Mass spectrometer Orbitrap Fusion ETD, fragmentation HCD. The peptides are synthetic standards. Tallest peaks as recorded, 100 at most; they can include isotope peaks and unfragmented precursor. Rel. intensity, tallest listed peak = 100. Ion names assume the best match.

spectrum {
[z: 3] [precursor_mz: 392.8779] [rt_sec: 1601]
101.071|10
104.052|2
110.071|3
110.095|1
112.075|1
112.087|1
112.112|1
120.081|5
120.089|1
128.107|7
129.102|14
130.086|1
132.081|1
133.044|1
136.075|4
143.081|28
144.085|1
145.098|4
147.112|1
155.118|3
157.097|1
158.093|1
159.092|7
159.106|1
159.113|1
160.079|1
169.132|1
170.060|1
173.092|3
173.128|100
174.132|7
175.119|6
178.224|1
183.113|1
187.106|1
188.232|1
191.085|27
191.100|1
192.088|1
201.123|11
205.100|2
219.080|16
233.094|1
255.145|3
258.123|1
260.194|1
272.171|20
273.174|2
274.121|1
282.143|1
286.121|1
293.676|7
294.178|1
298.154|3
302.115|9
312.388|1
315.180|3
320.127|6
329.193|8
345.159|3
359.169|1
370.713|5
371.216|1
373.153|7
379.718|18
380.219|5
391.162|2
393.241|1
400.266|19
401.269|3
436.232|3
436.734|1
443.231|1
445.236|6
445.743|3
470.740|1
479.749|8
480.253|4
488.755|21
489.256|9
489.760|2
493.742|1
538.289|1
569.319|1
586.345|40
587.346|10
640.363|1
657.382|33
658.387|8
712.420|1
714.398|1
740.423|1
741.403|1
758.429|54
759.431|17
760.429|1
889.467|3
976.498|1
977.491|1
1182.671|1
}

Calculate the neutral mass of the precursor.
Applying (m/z − 1.00728) × 3 yields 1175.612 Da.

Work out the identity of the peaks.
173.13 is a2; 758.43 is y6; 586.35 is y4; 657.38 is y5; 191.09 is internal SM-CO; 488.76 is y8 2+; 272.17 is y2; 400.27 is y3; 379.72 is y6 2+; 759.43 is y6 M+1; 219.08 is internal SM; 201.12 is b2; 587.35 is y4 M+1; 489.26 is y8 2+ M+1; 302.12 is internal SMT-H2O; 658.39 is y5 M+1; 329.19 is y5 2+; 479.75 is y8-H2O 2+; 293.68 is y4 2+; 174.13 is a2 M+1; 159.09 is immonium W; 175.12 is y1; 320.13 is internal SMT; 445.24 is y7 2+; 380.22 is y6 2+ M+1; 370.71 is y6-H2O 2+; 480.25 is y8-H2O 2+ M+1; 145.10 is internal TA-CO; 436.23 is y7-H2O 2+; 315.18 is internal WK; 401.27 is y3 M+1; 255.15 is y2-NH3; 173.09 is internal TA; 889.47 is y7; 445.74 is y7 2+ M+1; 104.05 is immonium M; 391.16 is internal SMTA; 489.76 is y8 2+ M+2; 273.17 is y2 M+1; 205.10 is internal MT-CO; 741.40 is y6-NH3; 258.12 is internal AW; 294.18 is y4 2+ M+1; 740.42 is y6-H2O; 538.29 is y9 2+; 760.43 is y6 M+2; 976.50 is y8; 192.09 is internal SM-CO M+1; 371.22 is y6-H2O 2+ M+1; 187.11 is internal VS; 569.32 is y4-NH3; 233.09 is internal MT; 977.49 is y8 M+1; 359.17 is internal TAW; 436.73 is y7-H2O 2+ M+1; 159.11 is internal VS-CO; 158.09 is y1-NH3; 183.11 is b2-H2O; 112.09 is immonium R-NH3

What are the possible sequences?
TVSMTAWKPR
Confidence: 0.99
Other contenders: nothing close

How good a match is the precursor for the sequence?
The theoretical value, m/z 392.8780, yields a relative error of -0.2 ppm.